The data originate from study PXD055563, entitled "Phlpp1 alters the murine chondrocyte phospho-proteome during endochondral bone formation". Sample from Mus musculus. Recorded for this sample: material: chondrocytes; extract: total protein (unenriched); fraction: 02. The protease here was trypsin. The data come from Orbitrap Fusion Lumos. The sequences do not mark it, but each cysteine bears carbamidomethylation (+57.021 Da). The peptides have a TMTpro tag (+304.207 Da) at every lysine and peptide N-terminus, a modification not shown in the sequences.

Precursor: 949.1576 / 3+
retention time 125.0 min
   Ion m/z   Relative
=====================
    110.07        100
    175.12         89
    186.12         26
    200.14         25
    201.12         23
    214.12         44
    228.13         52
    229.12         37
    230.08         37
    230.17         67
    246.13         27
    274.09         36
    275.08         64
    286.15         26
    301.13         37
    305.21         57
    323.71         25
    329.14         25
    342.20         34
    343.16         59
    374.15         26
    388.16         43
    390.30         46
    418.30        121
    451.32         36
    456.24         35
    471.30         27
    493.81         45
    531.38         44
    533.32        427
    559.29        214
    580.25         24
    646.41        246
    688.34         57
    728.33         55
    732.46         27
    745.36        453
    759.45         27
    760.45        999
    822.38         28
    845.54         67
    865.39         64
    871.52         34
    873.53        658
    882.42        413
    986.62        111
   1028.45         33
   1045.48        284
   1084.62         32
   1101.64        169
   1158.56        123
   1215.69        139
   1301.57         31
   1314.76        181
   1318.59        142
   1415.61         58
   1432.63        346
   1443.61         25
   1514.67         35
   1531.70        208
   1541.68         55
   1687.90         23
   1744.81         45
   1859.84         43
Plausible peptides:
  LDINLLDNVVNCLYHGEGAQQR	very high
Mods: only the fixed ones
Molecular formula: C116[13C]7H198N34[15N]2O39S
Matched intensity: 93%
Protein: Exportin-1 (Xpo1, Q6P5F9)
Residues: 23-44
Species: Mus musculus
Order not shown by the fragments: G18-Q21
Assigned peaks:
760.45	b4
873.53	b5
745.36	y7
533.32	b2
882.42	y8
1432.63	y12
1045.48	y9
646.41	b3
559.29	y5
1531.70	y13
1314.76	b9
1101.64	b7
1318.59	y11
1215.69	b8
1158.56	y10
418.30	b1
986.62	b6
110.07	immonium H
175.12	y1
845.54	a5
865.39	y8-NH3
275.08	int. NC
343.16	int. DIN
1415.61	y12-NH3
688.34	y6
305.21	intact tag
728.33	y7-NH3
228.13	int. IN
390.30	a1
1744.81	y15
214.12	int. NV
388.16	int. NCL
1859.84	y16
230.08	int. DN
301.13	int. YH
229.12	int. DI
1514.67	y13-NH3
456.24	int. DINL
342.20	int. LLD
1028.45	y9-NH3
1084.62	b7-NH3
1301.57	y11-NH3
732.46	a4
186.12	int. NV-CO
286.15	y2-NH3
374.15	int. VNC
329.14	int. DNV
200.14	int. IN-CO
201.12	int. DI-CO
1687.90	b12